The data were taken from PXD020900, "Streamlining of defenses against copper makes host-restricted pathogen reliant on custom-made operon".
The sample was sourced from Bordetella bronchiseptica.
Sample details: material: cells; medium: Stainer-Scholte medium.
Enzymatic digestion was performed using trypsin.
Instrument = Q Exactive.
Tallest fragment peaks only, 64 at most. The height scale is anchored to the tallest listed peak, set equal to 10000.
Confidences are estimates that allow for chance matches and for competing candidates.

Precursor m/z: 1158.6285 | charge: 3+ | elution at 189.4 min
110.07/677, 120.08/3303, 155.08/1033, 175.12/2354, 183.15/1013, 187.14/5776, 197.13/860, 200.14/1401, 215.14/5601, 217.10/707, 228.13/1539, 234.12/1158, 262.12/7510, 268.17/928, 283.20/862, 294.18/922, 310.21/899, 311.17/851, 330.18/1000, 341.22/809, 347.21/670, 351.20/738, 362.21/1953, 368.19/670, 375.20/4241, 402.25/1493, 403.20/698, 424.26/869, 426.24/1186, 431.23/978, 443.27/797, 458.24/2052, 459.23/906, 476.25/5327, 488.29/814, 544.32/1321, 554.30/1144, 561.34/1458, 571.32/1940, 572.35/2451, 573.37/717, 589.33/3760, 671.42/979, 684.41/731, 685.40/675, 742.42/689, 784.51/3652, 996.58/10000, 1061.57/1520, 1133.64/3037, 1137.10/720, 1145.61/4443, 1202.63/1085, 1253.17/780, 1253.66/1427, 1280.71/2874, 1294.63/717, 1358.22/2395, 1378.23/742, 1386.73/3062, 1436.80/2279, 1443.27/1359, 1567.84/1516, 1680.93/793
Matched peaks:
- 110.07: H immonium
- 120.08: F immonium
- 155.08: int(GP)
- 175.12: y1
- 187.14: a2
- 197.13: b2-H2O
- 200.14: int(NI-CO)
- 215.14: b2
- 228.13: int(NI)
- 234.12: int(FN-CO)
- 262.12: int(FN)
- 268.17: int(LGP)
- 341.22: int(NIL)
- 362.21: b3
- 368.19: int(PAGAA)
- 375.20: int(IFN)
- 402.25: y3
- 426.24: int(PLTN)
- 458.24: b4-H2O
- 459.23: b4-NH3
- 476.25: b4
- 561.34: a5
- 571.32: b5-H2O
- 572.35: y5
- 589.33: b5
- 671.42: y6
- 684.41: b6-H2O
- 742.42: b7-NH3
- 784.51: y7
- 996.58: y9
- 1061.57: y20++
- 1133.64: y10
- 1137.10: y22-NH3++
- 1145.61: y22++
- 1202.63: y23++
- 1280.71: y11
- 1358.22: y26++
- 1378.23: y27-NH3++
- 1386.73: y27++
- 1436.80: y13
- 1443.27: y28++
- 1567.84: y14
- 1680.93: y15
Putative IDs:
#1 TIFNILGPLTNPAGAANQLMGVFHPDLVGIQVR, 0.99
Modifications: none | Chemical formula: C158H253N43O43S | Theoretical neutral mass: 3472.8653 Da | Mass error: -0.5 ppm | Measured neutral mass: 3472.864 Da